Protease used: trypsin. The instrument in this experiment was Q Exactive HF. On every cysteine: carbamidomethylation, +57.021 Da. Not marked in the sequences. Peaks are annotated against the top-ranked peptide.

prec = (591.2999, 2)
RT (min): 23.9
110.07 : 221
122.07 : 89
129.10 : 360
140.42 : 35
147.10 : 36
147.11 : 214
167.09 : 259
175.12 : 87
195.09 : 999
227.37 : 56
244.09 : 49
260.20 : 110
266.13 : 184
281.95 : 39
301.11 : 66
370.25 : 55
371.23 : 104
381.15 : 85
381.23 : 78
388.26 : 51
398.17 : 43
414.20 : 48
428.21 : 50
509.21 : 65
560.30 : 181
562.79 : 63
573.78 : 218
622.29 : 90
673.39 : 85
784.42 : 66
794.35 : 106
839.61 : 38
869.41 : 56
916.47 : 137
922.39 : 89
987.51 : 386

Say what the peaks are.
m/z 147.11: y1
m/z 260.20: y2
m/z 388.26: y3
m/z 560.30: y5
m/z 673.39: y6
m/z 916.47: y8
m/z 987.51: y9
m/z 562.79: y10++
m/z 195.09: b2
m/z 266.13: b3
m/z 381.15: b4
m/z 509.21: b5
m/z 622.29: b6
m/z 794.35: b8
m/z 922.39: b9
m/z 129.10: y1-H2O
m/z 371.23: y3-NH3
m/z 784.42: y7-NH3
m/z 167.09: a2
m/z 244.09: int DQ
m/z 301.11: int GDQ
m/z 414.20: int DQLG
m/z 428.21: int ADQL
m/z 110.07: imm H

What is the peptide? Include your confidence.
GHADQLGDQLK
Posterior probability: 0.99
Runners-up: none close